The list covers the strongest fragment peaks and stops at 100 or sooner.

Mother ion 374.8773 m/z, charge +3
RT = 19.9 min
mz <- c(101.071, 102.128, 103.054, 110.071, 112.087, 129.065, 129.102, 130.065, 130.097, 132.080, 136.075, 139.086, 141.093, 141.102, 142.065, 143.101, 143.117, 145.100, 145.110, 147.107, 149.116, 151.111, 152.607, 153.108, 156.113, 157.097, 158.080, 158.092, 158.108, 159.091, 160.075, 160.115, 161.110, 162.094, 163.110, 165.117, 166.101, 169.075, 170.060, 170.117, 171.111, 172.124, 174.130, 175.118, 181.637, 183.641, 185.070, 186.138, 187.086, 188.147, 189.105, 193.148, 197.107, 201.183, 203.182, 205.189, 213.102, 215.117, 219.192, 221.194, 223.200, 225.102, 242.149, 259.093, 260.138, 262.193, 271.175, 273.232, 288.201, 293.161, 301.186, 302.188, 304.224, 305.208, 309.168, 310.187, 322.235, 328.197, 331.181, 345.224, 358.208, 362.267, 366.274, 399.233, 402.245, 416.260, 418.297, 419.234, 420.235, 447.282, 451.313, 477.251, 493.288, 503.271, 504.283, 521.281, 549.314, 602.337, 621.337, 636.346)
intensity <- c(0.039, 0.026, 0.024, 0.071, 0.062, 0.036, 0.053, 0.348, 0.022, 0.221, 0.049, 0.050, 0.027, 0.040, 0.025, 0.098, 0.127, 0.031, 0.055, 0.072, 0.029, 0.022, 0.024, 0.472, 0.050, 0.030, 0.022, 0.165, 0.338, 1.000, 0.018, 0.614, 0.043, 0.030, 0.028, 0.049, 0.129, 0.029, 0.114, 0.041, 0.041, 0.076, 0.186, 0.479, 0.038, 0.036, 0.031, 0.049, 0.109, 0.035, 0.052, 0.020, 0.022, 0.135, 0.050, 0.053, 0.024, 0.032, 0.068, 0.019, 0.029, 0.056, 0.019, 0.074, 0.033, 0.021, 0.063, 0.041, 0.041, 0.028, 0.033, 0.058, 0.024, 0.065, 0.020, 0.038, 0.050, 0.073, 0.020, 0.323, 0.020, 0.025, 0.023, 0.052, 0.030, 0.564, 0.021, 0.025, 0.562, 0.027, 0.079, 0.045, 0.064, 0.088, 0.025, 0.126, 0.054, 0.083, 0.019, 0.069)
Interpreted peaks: 112.087 is immonium R-NH3 | 158.092 is y(1)-NH3+ | 159.091 is immonium W | 175.118 is y(1)+ | 242.149 is internal AGL | 271.175 is y(2)-NH3+ | 288.201 is y(2)+ | 293.161 is y(5)-NH3++ | 328.197 is y(3)-NH3+ | 345.224 is y(3)+ | 399.233 is y(4)-NH3+ | 416.260 is y(4)+ | 420.235 is b(1)+ | 493.288 is a(2)+ | 503.271 is b(2)-H2O+ | 521.281 is b(2)+ | 602.337 is y(5)+
Match: (+304.21)-DTWAGLR
Estimated confidence: near certain
Modifications: an iTRAQ 8-plex tag on the N-terminus
Monoisotopic mass: 1121.6136 Da
Error: -3.1 ppm
Explained intensity: 40%
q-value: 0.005
Measured neutral mass: 1121.610 Da

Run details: Peptides were generated by digestion with trypsin. Instrument of acquisition: Q Exactive.